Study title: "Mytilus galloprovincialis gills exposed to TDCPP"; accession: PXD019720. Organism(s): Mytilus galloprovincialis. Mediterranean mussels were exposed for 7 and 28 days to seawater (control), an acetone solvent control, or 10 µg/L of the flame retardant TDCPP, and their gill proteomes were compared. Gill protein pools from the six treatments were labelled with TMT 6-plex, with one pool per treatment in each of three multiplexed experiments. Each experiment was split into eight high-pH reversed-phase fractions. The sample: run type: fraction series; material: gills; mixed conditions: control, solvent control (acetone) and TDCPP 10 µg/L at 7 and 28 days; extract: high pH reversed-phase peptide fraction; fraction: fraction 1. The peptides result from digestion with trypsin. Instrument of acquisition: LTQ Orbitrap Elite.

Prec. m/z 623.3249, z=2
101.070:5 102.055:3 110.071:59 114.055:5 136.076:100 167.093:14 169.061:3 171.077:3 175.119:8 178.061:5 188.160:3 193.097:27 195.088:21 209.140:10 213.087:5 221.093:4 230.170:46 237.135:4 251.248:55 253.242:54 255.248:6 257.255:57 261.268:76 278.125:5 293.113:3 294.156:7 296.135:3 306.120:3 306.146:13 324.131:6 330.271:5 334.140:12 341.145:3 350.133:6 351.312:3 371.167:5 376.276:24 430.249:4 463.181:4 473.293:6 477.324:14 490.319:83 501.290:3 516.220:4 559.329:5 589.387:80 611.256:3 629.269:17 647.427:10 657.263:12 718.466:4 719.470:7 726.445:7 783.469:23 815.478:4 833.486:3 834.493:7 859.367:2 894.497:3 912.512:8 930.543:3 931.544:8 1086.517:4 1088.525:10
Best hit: (+42.01)-AGYEGHVNK(+229.16) (prob. 99%)
Modified residues: acetylation on the N-terminus and a TMT 6/10/11-plex tag on K9
Chemical formula: C52[13C]4H85N14[15N]O17
Theoretical neutral mass: 1244.6352 Da
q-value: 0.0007
Neutral mass: 1244.635 Da
Order not fixed by the main ion series: none
Explained peaks:
Y immonium	136.076
y2	490.319
y3	589.387
H immonium	110.071
whole tag	230.170
internal GY-CO	193.097
y1	376.276
y5	783.469
internal GH	195.088
a6	629.269
internal GH-CO	167.093
a3	306.146
b3	334.140
b6	657.263
internal HV-CO	209.140
y6	912.512
internal GHV	294.156
y4	726.445
internal EGH	324.131
internal GYE	350.133
y2-NH3	473.293
b1	114.055
b4	463.181
internal GY	221.093
internal HV	237.135
E immonium	102.055
b2	171.077
internal YE	293.113
internal EGH-H2O	306.120
y6-H2O	894.497